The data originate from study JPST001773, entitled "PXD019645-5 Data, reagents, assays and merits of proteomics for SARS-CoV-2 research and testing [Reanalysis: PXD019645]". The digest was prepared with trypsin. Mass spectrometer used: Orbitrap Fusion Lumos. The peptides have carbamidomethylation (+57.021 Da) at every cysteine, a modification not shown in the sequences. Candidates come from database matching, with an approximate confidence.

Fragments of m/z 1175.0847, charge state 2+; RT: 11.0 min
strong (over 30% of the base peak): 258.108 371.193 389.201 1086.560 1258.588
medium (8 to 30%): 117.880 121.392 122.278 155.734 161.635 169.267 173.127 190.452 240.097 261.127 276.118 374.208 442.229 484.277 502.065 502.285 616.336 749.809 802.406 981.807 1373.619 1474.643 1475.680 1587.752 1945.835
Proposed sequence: STSIIIM(ox)LTDGDANVGESRPEK
Posterior probability: 90%
Monoisotopic mass: 2348.1530 Da
Mass error: +0.8 ppm
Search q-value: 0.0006
Observed mass: 2348.155 Da
Residues the ladder does not order: S1-S3, I6-M7, L8-T9, G11-D12, A13-V15, G16-E17, S18-K22
Fragment matches:
616.34 → y5
802.41 → y7
1086.56 → y10
1258.59 → y12
1373.62 → y13
1587.75 → y15
276.12 → b3
389.20 → b4
502.29 → b5
258.11 → b3-18
371.19 → b4-18
484.28 → b5-18
261.13 → internal IM(ox)
374.21 → internal IIM(ox)